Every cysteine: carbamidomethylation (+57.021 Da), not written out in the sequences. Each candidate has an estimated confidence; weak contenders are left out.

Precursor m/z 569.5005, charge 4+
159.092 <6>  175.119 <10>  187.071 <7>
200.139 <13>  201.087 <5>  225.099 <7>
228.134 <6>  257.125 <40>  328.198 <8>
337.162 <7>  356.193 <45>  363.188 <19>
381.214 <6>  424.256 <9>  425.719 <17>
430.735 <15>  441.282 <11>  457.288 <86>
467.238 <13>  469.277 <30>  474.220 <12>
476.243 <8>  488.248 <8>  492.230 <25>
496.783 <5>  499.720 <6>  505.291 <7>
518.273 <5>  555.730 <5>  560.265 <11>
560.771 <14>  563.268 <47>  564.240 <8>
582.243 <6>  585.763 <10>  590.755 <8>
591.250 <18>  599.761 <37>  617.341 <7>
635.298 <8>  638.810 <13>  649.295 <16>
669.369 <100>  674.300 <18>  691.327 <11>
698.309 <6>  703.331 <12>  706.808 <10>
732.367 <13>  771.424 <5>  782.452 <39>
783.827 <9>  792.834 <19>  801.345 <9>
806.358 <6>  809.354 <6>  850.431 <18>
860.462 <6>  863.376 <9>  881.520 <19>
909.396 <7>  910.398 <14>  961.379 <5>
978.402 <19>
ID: HSESEKNWEAVDGDQAESEK
Probability: 0.99
Next best: none
Modifications: none | Chemical formula: C93H139N27O40 | Theoretical neutral mass: 2273.9673 Da | Precursor error: +2.5 ppm | Intensity explained: 34% | Bond coverage: 12 of 19 | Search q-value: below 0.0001 | Precursor neutral mass: 2273.973 Da | Order not shown by the fragments: H1-S2, E3-K6, N7-W8, S18-K20
Identified fragments:
159.092: imm W
225.099: b2+
337.162: y6-H2O++
363.188: y3+
474.220: y4-H2O+
492.230: y4+
499.720: b8++
555.730: b9-NH3++
563.268: y5+
564.240: b9++
590.755: b10-H2O++
591.250: b10-NH3++
599.761: b10++
649.295: b11++
674.300: y6-NH3+
691.327: y6+
698.309: b6+
706.808: b12++
783.827: b14-H2O++
792.834: b14++
806.358: y7+
863.376: y8+
909.396: y16-NH3++
961.379: y9-NH3+
978.402: y9+
Probably mixed in: GAQVLPDPGKR, 2+, precursor 569.32. Ions: y1+ 175.119, b3+ 257.125, b4+ 356.193, y4+ 457.288, b5+ 469.277, y6+ 669.369, y7+ 782.452, y8+ 881.520

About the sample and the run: The sample is from Cricetulus griseus. Sample conditions: strain: CHO-K1GS (non-antibody producing); material: cell pellet; medium: CD FortiCHO with 4 mM L-glutamine; treatment: cycloheximide before harvest; dose: 100 µg/ml for 5 min; time: 96 h (exponential phase). Proteins were proteolysed with trypsin. Spectra from Orbitrap Eclipse, fragmentation method HCD.